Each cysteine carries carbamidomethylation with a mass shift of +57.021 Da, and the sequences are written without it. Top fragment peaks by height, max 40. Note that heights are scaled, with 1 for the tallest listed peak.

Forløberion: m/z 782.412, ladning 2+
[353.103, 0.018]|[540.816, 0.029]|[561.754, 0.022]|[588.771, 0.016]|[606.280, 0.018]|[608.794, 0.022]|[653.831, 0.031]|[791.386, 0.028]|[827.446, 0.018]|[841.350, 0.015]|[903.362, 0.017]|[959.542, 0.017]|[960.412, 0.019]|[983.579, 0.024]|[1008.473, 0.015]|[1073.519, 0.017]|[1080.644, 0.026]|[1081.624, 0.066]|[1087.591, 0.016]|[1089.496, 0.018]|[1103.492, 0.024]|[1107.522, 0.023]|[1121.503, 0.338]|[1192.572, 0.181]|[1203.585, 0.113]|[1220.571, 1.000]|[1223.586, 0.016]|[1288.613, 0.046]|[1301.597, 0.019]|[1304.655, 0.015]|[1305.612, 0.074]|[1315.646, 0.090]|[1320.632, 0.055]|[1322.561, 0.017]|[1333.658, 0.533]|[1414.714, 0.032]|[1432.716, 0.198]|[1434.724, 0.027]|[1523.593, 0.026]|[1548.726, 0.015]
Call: LFTDEGKDTNVIVL
Estimated probability: 99%
Modified residues: none | Chemical formula: C70H114N16O24 | Cleavages seen: 7 of 13 | Neutral mass: 1562.809 Da
Assigned peaks:
m/z 1087.59: y10+
m/z 606.28: b5+
m/z 791.39: b7+
m/z 1121.50: b10+
m/z 1220.57: b11+
m/z 1333.66: b12+
m/z 1432.72: b13+
m/z 1103.49: b10-H2O+
m/z 1315.65: b12-H2O+
m/z 1414.71: b13-H2O+
m/z 1192.57: a11+

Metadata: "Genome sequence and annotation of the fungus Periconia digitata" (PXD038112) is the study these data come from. The sample was taken from Periconia digitata. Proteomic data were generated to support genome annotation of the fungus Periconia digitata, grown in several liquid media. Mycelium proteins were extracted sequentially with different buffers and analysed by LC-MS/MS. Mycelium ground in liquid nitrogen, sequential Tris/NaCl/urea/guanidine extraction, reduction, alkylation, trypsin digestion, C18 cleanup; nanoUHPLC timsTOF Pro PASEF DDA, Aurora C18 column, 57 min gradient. Conditions of this sample: strain: Y3 (CNCM I-4278); material: mycelium. The proteins had been digested by trypsin. The mass spectrometer was timsTOF Pro.